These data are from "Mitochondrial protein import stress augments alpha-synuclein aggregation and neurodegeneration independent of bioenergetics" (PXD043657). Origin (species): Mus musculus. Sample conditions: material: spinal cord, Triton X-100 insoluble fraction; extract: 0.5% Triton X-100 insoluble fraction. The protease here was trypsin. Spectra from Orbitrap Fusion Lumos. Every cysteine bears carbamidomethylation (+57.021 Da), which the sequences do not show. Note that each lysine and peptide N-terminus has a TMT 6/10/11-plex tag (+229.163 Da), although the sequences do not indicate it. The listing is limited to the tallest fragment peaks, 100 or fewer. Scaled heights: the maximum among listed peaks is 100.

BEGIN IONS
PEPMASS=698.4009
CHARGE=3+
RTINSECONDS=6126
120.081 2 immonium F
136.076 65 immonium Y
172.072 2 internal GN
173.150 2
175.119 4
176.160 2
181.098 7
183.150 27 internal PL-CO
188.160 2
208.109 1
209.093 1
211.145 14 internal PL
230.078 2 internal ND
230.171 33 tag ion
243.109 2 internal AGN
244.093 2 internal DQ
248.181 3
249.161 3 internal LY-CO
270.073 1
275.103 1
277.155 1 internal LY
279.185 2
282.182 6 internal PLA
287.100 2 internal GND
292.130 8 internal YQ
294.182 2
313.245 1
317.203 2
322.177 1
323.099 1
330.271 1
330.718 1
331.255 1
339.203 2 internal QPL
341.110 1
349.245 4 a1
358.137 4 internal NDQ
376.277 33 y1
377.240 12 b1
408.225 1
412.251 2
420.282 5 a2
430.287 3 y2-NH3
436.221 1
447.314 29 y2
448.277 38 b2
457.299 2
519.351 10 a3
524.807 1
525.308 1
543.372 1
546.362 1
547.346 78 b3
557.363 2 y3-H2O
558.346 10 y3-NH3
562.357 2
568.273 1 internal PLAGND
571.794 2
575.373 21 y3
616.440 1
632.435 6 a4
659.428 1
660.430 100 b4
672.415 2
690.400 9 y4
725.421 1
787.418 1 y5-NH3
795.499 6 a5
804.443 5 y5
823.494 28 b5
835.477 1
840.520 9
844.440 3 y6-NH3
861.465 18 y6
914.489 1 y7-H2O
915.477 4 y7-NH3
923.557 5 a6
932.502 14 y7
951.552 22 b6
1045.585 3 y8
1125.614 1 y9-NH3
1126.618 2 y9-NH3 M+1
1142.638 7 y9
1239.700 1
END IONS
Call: FAVLYQPLAGNDQAK
Certainty: very high
Chemical formula: C91[13C]8H155N21[15N]2O26; Monoisotopic mass: 2092.1723 Da; Matched intensity: 91%; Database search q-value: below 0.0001; Species: Mus musculus